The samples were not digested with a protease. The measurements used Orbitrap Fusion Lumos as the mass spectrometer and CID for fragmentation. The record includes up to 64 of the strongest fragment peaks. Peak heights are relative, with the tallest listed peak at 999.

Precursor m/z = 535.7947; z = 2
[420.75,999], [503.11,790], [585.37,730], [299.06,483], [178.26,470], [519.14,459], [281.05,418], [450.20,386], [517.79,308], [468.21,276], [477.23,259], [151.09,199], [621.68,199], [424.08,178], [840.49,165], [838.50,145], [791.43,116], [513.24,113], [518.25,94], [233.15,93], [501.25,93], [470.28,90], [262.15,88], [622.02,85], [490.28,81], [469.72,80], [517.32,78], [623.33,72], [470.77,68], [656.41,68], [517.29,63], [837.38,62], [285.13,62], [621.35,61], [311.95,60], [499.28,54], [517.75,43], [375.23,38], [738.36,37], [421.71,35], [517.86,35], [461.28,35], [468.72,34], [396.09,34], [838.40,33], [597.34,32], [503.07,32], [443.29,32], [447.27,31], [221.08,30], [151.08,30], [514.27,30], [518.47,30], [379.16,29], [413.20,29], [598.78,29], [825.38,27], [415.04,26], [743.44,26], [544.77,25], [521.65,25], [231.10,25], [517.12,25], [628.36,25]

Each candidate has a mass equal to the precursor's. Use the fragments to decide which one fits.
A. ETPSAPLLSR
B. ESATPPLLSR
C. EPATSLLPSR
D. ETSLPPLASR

ETPSAPLLSR, choice A. In terms of matched b and y ions, the counts are 8 for A, 3 for B, 2 for C and 4 for D.

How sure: 0.99
Fragment matches: b2 = 231.10, y2 = 262.15, y3 = 375.23, y8^2 = 420.75, b5-H2O = 468.21, y5 = 585.37, y6 = 656.41, y7 = 743.44, b8-H2O = 791.43, y8 = 840.49